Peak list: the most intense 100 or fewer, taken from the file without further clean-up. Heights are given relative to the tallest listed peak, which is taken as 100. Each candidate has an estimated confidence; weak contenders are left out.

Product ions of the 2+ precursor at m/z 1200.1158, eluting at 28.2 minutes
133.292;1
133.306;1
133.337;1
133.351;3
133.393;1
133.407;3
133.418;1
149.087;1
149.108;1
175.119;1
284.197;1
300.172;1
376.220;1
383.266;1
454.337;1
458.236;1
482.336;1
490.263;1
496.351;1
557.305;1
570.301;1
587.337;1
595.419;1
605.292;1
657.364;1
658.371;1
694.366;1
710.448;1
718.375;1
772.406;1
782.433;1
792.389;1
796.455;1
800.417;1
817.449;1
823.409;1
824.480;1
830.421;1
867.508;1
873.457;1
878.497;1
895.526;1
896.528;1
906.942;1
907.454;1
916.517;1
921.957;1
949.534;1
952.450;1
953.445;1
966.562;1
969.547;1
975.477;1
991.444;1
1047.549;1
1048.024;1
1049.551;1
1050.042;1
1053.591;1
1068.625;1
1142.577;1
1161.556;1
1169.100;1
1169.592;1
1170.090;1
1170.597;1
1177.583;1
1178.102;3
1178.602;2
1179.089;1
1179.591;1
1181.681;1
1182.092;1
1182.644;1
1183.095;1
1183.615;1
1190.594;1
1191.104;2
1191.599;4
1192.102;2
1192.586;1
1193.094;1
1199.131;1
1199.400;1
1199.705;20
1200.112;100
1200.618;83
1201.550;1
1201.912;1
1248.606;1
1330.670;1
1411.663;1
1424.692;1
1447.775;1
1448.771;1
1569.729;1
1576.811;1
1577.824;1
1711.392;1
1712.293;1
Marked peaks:
  175.119 y_1
  587.337 y_5
  772.406 y_7
  873.457 y_8
  1447.775 y_14
  1576.811 y_15
  921.957 y_17++
  1049.551 y_19++
  458.236 b_4
  557.305 b_5
  694.366 b_6
  823.409 b_7
  952.450 b_8
  906.942 b_17++
  1047.549 b_20++
  570.301 y_5-NH3
  991.444 b_9-H2O
  1191.104 precursor-H2O++
  1191.599 precursor-NH3++
  1200.112 precursor++
  953.445 b_8 M+1
  1192.102 precursor-NH3++ M+1
  1200.618 precursor++ M+1
  1448.771 y_14 M+1
  1577.824 y_15 M+1
Top candidate: TAERVHEEGGTFVLTNAPIAMR (99%)
Molecular formula: C103H167N31O33S
Cleavages seen: 11 of 21
Protein match: Enoyl-[acyl-carrier-protein] reductase [NADH] (Celly_3288, F0RF88)
Protein positions: 26-47
Observed mass: 2398.217 Da
Order not fixed by the main ion series: T1-E3, G9-L14, N16-A17, P18-A20

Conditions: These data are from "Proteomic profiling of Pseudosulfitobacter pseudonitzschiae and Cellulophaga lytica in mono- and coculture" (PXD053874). The study covers Cellulophaga lytica and Pseudosulfitobacter pseudonitzschiae. Sample conditions: material: cells from agar colonies; medium: RMAR agar (1.2% agar). The peptides come from proteins digested with trypsin. Spectra from Orbitrap Exploris 480, fragmentation method HCD.